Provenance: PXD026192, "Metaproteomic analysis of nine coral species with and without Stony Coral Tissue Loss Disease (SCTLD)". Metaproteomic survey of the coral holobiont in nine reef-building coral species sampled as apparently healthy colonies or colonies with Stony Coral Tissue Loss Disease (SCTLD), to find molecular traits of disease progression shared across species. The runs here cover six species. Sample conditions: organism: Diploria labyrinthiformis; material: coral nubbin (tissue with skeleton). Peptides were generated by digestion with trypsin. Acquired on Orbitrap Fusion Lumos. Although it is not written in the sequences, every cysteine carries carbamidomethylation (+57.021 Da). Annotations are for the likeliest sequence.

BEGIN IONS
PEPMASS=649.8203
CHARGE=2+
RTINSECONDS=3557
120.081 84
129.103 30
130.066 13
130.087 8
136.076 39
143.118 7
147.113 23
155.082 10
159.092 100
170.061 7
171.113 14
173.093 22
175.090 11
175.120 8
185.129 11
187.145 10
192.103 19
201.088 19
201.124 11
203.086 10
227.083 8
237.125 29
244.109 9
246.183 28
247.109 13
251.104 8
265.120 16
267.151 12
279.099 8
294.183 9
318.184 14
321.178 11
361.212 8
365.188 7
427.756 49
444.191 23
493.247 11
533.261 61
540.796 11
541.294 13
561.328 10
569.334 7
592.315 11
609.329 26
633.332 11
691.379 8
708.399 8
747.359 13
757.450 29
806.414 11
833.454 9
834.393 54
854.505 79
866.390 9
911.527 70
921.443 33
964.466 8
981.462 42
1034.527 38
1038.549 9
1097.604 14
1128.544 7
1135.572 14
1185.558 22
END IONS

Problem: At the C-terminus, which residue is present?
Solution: K (lysine).

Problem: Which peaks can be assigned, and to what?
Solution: 147.113 y(1) +K, 365.188 y(3) +SM, 493.247 y(4) +Q, 592.315 y(5) +V, 691.379 y(6) +V, 806.414 y(7) +D, 921.443 y(8) +D, 1034.527 y(9) +L, 1135.572 y(10) +T, 265.120 b(2) +YT, 129.103 y(1)-H2O, 130.087 y(1)-NH3, 247.109 b(2)-H2O, 237.125 a(2), 136.076 immonium Y

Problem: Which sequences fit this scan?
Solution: YTLDDVVQSMK
Confidence: 0.99
Alternatives: -

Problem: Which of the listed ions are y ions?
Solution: y1, y3, y4, y5, y6, y7, y8, y9 and y10.

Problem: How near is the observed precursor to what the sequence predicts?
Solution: Computed m/z 649.8185, giving +2.8 ppm error.